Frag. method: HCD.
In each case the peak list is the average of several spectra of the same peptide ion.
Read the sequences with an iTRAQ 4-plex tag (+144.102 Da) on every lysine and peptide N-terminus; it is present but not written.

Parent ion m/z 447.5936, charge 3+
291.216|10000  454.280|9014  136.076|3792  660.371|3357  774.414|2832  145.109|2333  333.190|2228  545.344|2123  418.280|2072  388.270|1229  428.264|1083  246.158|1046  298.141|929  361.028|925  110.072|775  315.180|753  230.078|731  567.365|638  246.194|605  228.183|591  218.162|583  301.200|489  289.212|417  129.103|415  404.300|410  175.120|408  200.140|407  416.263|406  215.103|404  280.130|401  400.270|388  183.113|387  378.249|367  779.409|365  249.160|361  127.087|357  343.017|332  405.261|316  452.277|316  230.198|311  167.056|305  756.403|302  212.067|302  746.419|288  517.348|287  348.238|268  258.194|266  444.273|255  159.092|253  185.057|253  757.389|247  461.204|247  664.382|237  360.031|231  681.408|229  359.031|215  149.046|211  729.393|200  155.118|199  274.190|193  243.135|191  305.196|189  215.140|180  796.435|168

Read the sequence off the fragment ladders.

At charge 3+, a precursor m/z of 447.5936 gives a neutral mass of 1339.759 Da.

From a start of water plus a proton (19.018), the y ions read from the C-terminal end:
y1 291.216: +272.198 = K(+144.10)
y2 454.280: +163.064 = Y
y3 567.365: +113.085 = L/I
y4 681.408: +114.043 = N
y5 796.435: +115.027 = D
How far from the last y ion to MH+? 544.33 = an unread stretch

b series, read from the N-terminus, starting from a proton (1.007):
b1 246.158: +245.151 = T with the terminal +144.10
b2 333.190: +87.032 = S
b4 545.344: +212.154 = a gap that could be L/I + V
b5 660.371: +115.027 = D
b6 774.414: +114.043 = N
What remains between the final b ion and the whole peptide (MH+, less water)? 548.34 = an unread stretch

From these steps alone: TS[212.154 Da]DNLYK. I and L are not distinguished.

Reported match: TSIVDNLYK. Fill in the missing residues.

212.154 = IV (calculated 212.152)
The peptide's calculated mass is 1339.759 Da.

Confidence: high
Peaks accounted for: 291.216 y1, 454.280 y2, 136.076 Imm-Y, 660.371 b5, 774.414 b6, 145.109 whole tag, 333.190 b2, 545.344 b4, 418.280 a3, 428.264 b3-H2O, 246.158 b1, 315.180 b2-H2O, 230.078 internal DN, 567.365 y3, 218.162 a1, 215.103 internal VD, 779.409 y5-NH3, 756.403 b6-H2O, 746.419 a6, 517.348 a4, 757.389 b6-NH3, 664.382 y4-NH3, 681.408 y4, 274.190 y1-NH3, 305.196 a2, 796.435 y5